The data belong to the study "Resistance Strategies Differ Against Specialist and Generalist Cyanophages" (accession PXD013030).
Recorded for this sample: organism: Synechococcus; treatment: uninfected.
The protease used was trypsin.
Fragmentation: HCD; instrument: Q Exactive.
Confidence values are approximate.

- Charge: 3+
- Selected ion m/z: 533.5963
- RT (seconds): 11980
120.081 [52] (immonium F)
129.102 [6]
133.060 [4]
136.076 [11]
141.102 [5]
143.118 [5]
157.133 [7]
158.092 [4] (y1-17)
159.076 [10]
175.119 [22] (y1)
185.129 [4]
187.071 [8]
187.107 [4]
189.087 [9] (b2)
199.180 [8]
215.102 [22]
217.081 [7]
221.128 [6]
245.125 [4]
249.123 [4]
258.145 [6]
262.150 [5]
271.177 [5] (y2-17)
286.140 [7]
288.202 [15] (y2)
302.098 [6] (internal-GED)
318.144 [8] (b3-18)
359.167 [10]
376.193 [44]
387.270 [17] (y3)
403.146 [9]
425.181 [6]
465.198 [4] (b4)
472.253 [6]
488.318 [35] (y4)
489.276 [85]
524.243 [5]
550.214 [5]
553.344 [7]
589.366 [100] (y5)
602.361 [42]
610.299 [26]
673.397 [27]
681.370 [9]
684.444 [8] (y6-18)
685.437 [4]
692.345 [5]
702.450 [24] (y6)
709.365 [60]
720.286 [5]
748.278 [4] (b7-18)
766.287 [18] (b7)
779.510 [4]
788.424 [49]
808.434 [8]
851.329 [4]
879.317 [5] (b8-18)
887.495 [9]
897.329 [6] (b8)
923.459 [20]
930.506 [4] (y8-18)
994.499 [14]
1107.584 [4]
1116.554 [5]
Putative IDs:
1) TSFT(fo)GEDMLTTVLR (medium, 70%)
2) TS(fo)FTGEDMLTTVLR (very low, 10%)
3) T(fo)SFTGEDMLTTVLR (very low, 5%)
Too few site-determining ions to place the modification firmly.
Neutral mass: 1597.767 Da